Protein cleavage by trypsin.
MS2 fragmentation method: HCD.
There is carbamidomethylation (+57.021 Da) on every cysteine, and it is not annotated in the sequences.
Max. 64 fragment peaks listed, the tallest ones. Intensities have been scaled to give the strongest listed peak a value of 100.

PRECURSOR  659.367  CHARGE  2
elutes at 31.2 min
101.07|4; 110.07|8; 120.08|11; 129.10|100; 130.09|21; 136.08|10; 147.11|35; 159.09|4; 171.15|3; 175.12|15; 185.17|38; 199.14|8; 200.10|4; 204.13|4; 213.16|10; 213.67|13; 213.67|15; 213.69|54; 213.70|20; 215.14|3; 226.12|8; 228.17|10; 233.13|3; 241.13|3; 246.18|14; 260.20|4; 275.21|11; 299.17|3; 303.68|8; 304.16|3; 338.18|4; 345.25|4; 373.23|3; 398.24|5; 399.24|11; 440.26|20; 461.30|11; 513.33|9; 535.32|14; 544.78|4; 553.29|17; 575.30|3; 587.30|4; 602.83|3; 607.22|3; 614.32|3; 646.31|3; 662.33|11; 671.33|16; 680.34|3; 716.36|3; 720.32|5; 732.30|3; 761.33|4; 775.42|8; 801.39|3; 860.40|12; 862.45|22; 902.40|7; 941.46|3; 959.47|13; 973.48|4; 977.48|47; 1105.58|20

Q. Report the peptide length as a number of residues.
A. 12 amino acid residues.

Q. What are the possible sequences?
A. IVKDSLSDDVVK
Confidence: confident, 99%

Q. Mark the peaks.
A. y1 = 147.11, y2 = 246.18, y3 = 345.25, y5 = 575.30, y6 = 662.33, y7 = 775.42, y8 = 862.45, y9 = 977.48, y10 = 1105.58, y10(2+) = 553.29, y11(2+) = 602.83, b2 = 213.16, b9 = 973.48, y1-H2O = 129.10, y1-NH3 = 130.09, y2-H2O = 228.17, y9-H2O = 959.47, y10-NH3(2+) = 544.78, a2 = 185.17

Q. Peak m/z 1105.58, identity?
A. The peak at m/z 1105.58 is y10: the last 10 residues (KDSLSDDVVK), charge 1+.

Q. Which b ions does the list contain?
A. b2 and b9.